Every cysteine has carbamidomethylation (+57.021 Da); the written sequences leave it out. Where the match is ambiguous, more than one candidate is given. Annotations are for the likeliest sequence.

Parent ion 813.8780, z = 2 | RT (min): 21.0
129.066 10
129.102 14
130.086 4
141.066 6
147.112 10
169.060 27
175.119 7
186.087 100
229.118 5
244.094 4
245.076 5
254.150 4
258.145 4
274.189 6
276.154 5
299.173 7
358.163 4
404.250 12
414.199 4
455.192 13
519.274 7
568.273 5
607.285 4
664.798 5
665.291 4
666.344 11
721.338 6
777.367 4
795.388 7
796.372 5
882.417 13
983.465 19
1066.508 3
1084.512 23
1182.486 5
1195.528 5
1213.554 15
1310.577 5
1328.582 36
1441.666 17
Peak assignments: y1-H2O (129.102); y1-NH3 (130.086); y1 (147.112); b2-NH3 (169.060); b2 (186.087); int. ID (229.118); int. DE (245.076); y2-H2O (258.145); y2 (276.154); b3 (299.173); int. IDE (358.163); y3 (404.250); b4 (414.199); y4 (519.274); y10²⁺ (607.285); y11²⁺ (664.798); y5 (666.344); y12²⁺ (721.338); y6-H2O (777.367); y6 (795.388); y7 (882.417); y8 (983.465); y9-H2O (1066.508); y9 (1084.512); y10 (1213.554); y11-H2O (1310.577); y11 (1328.582); y12 (1441.666)
Candidate: GQIDETTSEFDKEK
Probability: 99%
Modifications: none
Calculated mass: 1625.7421 Da
Bonds covered: 12 of 13
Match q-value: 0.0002

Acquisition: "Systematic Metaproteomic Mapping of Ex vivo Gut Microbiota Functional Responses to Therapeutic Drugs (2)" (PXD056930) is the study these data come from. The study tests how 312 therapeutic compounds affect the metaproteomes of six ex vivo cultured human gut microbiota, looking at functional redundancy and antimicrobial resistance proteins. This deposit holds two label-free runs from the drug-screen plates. Experimental condition: organism: human gut metagenome; material: feces (ex vivo cultured gut microbiota). Digestion protease: trypsin. Instrument used: Orbitrap Exploris 480. Fragmentation used: HCD.